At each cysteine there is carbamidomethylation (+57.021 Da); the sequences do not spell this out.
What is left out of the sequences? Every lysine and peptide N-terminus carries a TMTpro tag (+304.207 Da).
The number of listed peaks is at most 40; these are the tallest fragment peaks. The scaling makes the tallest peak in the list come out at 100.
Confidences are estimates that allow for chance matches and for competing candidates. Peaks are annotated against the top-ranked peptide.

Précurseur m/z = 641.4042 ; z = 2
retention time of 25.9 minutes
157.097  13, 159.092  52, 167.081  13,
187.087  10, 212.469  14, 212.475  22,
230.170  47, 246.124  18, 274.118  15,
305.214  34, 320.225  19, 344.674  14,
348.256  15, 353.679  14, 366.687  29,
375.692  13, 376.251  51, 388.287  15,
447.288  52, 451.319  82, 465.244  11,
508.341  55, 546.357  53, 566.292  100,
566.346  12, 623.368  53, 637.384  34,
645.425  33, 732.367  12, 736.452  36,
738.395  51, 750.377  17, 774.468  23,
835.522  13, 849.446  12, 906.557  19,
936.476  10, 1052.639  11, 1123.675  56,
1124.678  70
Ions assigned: 451.319 -> y1; 508.341 -> y2; 637.384 -> y3; 736.452 -> y4; 835.522 -> y5; 906.557 -> y6; 376.251 -> b1; 447.288 -> b2; 546.357 -> b3; 645.425 -> b4; 774.468 -> b5; 348.256 -> a1; 305.214 -> cleaved tag
Shortlist:
1) AAVVEGK 0.99
Modified residues: only the fixed ones | Calculated mass: 1280.7949 Da | Precursor mass error: -0.8 ppm | Intensity explained: 41% | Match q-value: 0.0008 | Protein match: Calsyntenin-1 (Clstn1, Q6Q0N0)

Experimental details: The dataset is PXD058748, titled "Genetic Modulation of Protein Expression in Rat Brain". The sample was sourced from Rattus norvegicus. Recorded for this sample: material: whole brain. Digestion protease: trypsin. How were the spectra acquired? On Orbitrap Fusion, using HCD.